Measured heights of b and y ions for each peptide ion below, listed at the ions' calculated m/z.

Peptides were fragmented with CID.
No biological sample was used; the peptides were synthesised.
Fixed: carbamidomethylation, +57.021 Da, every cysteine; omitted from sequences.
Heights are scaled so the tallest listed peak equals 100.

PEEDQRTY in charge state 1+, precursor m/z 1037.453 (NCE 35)
356.145;1% b3+
439.230;1% y3+
471.172;3% b4+
567.289;100% y4+
599.231;3% b5+
682.315;10% y5+
755.332;13% b6+
811.358;26% y6+
856.380;7% b7+

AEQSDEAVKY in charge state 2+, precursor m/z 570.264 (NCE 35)
182.081;10% y1+
201.087;6% b2+
310.176;80% y2+
329.146;4% b3+
409.245;5% y3+
416.178;3% b4+
470.225;29% y8++
480.282;14% y4+
531.205;4% b5+
534.746;2% y9++
609.324;4% y5+
660.247;3% b6+
724.351;4% y6+
731.284;8% b7+
811.383;15% y7+
830.353;100% b8+
939.442;16% y8+
958.448;24% b9+

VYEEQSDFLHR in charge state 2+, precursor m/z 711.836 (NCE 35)
263.139;19% b2+
312.178;31% y2+
392.182;12% b3+
425.262;26% y3+
451.728;3% y7++
516.249;11% y8++
521.224;15% b4+
572.330;93% y4+
580.770;76% y9++
649.283;14% b5+
662.302;75% y10++
687.357;38% y5+
736.315;4% b6+
774.389;100% y6+
851.342;20% b7+
902.448;77% y7+
998.410;8% b8+
1031.490;69% y8+
1111.494;12% b9+
1160.533;66% y9+
1248.553;32% b10+
1323.596;2% y10+

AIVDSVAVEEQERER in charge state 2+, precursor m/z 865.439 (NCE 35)
284.197;2% b3+
304.162;3% y2+
399.224;1% b4+
460.263;7% y3+
486.256;2% b5+
537.762;1% y8++
573.281;4% y9++
585.324;2% b6+
622.815;2% y10++
656.361;3% b7+
666.331;100% y11++
713.862;2% b13++
717.364;8% y5+
723.845;4% y12++
755.430;2% b8+
773.379;4% y13++
829.921;10% y14++
846.406;8% y6+
975.449;3% y7+
1013.515;2% b10+
1074.517;1% y8+
1145.555;3% y9+
1270.616;2% b12+
1555.760;7% b14+

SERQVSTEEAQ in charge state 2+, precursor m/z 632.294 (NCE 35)
217.082;1% b2+
218.114;17% y2+
347.156;9% y3+
373.183;7% b3+
459.220;4% b8++
476.199;35% y4+
501.242;28% b4+
524.257;15% y9++
559.260;49% b10++
577.246;21% y5+
588.778;3% y10++
600.310;72% b5+
664.278;38% y6+
687.342;31% b6+
763.347;24% y7+
788.390;81% b7+
891.405;6% y8+
917.432;48% b8+
1046.475;52% b9+
1047.506;30% y9+
1117.512;100% b10+

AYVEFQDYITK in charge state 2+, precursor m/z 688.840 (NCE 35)
235.108;30% b2+
248.160;11% y2+
334.176;23% b3+
361.245;12% y3+
457.735;2% y7++
463.219;21% b4+
524.308;16% y4+
571.790;76% y9++
610.287;19% b5+
639.335;30% y5+
653.322;5% y10++
738.346;14% b6+
767.393;44% y6+
853.373;11% b7+
914.462;86% y7+
1016.436;13% b8+
1043.504;100% y8+
1129.520;24% b9+
1142.573;59% y9+
1230.568;12% b10+

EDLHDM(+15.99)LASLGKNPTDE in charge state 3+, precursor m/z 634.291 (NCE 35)
245.077;9% b2+
263.087;7% y2+
435.687;3% b7++
437.219;8% y8++
461.188;7% y4+
471.205;17% b8++
480.735;13% y9++
495.220;2% b4+
514.721;12% b9++
516.254;4% y10++
571.263;22% b10++
575.231;10% y5+
599.774;16% b11++
610.247;6% b5+
646.314;6% y12++
663.822;15% b12++
703.326;14% y6+
720.843;16% b13++
757.282;11% b6+
760.347;100% y7+
769.369;3% b14++
772.357;2% y14++
819.893;49% b15++
828.898;35% y15++
870.366;5% b7+
873.431;8% y8+
877.407;93% b16++
886.412;5% y16++
941.403;8% b8+
960.463;17% y9+
1028.435;7% b9+

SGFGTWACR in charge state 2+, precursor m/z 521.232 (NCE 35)
175.119;9% y1+
292.129;22% b3+
296.637;1% y4++
335.150;34% y2+
347.160;2% y5++
349.151;11% b4+
406.187;66% y3+
449.205;99% y7++
450.198;28% b5+
477.716;10% y8++
592.266;98% y4+
636.278;20% b6+
693.314;36% y5+
707.315;10% b7+
750.335;100% y6+
867.345;8% b8+
897.404;6% y7+

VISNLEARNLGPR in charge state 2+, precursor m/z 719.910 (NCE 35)
213.160;8% b2+
272.172;8% y2+
300.192;6% b3+
329.193;31% y3+
356.714;4% y6++
392.233;67% y7++
414.235;14% b4+
442.277;29% y4+
456.754;6% y8++
499.275;6% b9++
513.296;18% y9++
527.319;14% b5+
556.320;65% y5+
570.318;12% y10++
584.328;6% b11++
613.834;37% y11++
656.361;100% b6+
670.376;24% y12++
712.421;18% y6+
783.458;47% y7+
883.500;24% b8+
912.501;12% y8+
997.543;18% b9+
1025.585;8% y9+
1110.627;39% b10+
1139.628;4% y10+
1167.648;45% b11+
1226.660;4% y11+
1264.701;14% b12+

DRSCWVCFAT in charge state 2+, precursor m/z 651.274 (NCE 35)
338.171;2% y3+
482.692;1% b7++
498.202;15% y4+
519.198;2% b4+
556.226;13% b8++
591.745;100% b9++
593.760;2% y9++
597.270;4% y5+
705.277;6% b5+
783.349;2% y6+
804.346;23% b6+
964.376;8% b7+
1030.412;1% y8+
1111.445;9% b8+
1182.482;2% b9+